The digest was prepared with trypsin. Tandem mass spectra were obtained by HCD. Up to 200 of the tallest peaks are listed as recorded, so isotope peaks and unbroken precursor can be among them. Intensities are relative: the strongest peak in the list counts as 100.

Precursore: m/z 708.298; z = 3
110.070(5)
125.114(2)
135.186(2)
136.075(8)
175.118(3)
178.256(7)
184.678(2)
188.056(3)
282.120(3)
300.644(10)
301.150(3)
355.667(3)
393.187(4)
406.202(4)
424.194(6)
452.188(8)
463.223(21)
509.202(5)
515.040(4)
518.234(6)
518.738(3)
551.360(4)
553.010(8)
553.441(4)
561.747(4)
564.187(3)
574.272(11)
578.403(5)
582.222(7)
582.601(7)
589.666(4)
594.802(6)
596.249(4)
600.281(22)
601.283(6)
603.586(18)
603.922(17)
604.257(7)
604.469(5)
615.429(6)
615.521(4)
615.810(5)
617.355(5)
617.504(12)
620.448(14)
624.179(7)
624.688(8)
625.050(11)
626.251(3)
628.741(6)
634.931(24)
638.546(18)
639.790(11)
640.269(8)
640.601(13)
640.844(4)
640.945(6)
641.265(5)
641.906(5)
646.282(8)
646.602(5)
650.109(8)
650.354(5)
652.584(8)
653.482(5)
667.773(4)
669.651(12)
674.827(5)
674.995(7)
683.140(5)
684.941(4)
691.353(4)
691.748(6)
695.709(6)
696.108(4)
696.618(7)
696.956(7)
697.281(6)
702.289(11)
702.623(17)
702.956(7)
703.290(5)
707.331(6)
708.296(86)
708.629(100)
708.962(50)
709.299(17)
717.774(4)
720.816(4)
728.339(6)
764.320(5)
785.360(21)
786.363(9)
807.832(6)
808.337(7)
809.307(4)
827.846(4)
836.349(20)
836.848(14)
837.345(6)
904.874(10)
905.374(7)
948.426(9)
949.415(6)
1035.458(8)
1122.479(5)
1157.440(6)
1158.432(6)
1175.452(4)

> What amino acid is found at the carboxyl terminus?
R = arginine.

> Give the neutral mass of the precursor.
2121.872 Da, from (m/z − 1.00728) × 3.

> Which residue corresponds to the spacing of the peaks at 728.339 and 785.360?
Between the peaks lies a gap of 57.021, matching glycine (G), for which the residue mass is 57.021.

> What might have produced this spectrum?
GEQHGSSSGSSSSYGQHGSGSR
Probability: 99%

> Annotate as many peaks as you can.
175.118	y1 +R
406.202	y4 +SGS
463.223	y5 +G
600.281	y6 +H
300.644	y6²⁺
728.339	y7 +Q
785.360	y8 +G
393.187	y8²⁺
948.426	y9 +Y
1035.458	y10 +S
518.234	y10²⁺
1122.479	y11 +S
561.747	y11²⁺
720.816	y15²⁺
764.320	y16²⁺ +S
807.832	y17²⁺ +S
836.349	y18²⁺ +G
904.874	y19²⁺ +H
603.586	y19³⁺
452.188	b4
509.202	b5 +G
596.249	b6 +S
1175.452	b13
355.667	y7-H2O²⁺
640.269	y13-NH3²⁺
827.846	y18-NH3²⁺
809.307	b9-H2O
1157.440	b13-H2O
424.194	a4
702.289	parent-H2O³⁺
702.623	parent-NH3³⁺
708.296	parent³⁺
282.120	int(HGS)
110.070	immonium H
136.075	immonium Y
518.738	y10²⁺+i
601.283	y6+i
603.922	y19³⁺+i
604.257	y19³⁺+2i
702.956	parent-NH3³⁺+i
703.290	parent-NH3³⁺+2i
708.629	parent³⁺+i
708.962	parent³⁺+2i
709.299	parent³⁺+3i
786.363	y8+i
808.337	y17²⁺+i
836.848	y18²⁺+i
837.345	y18²⁺+2i
905.374	y19²⁺+i